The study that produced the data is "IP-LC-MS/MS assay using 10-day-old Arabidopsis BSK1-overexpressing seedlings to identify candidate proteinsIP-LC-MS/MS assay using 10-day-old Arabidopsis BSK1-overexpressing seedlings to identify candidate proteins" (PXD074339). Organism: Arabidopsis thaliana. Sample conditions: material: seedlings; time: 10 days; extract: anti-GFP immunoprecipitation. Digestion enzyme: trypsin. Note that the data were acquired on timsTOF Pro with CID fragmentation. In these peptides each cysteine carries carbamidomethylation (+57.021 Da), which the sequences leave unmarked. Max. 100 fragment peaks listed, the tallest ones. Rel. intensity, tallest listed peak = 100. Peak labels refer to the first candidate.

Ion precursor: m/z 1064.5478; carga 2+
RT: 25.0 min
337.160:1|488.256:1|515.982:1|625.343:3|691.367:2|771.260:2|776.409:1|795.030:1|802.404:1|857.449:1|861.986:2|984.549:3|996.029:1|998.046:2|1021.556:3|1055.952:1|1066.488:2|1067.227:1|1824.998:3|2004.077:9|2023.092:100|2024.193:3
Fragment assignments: nothing assigned
Leading candidate: no reliable match
Measured neutral mass: 2127.081 Da